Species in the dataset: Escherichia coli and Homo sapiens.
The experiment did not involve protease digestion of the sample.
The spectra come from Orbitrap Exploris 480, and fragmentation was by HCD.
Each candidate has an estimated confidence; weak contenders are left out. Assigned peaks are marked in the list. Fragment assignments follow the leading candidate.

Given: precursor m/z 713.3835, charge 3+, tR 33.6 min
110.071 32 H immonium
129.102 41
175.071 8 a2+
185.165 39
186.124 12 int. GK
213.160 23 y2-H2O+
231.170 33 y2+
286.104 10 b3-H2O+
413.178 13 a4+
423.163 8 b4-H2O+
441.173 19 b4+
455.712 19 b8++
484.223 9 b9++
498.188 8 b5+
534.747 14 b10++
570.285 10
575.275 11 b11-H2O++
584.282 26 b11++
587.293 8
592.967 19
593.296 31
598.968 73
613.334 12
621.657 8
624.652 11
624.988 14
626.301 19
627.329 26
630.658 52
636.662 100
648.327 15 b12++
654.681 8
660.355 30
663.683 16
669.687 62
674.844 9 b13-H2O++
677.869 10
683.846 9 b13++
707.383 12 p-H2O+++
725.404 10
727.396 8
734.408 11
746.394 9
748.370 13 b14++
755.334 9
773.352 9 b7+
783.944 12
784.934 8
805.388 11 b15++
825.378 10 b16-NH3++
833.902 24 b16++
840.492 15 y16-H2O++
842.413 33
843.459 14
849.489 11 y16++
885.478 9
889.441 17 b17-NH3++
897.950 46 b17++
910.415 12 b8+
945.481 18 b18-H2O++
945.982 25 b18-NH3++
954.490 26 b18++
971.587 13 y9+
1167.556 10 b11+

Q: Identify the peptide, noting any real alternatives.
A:
1) DSTHGKFHGTVKAENGKLVI: 0.99

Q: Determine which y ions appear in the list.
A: y2, y9 and y16.

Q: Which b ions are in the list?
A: b4, b5, b7, b8, b9, b10, b11, b12, b13, b14, b15, b16, b17 and b18.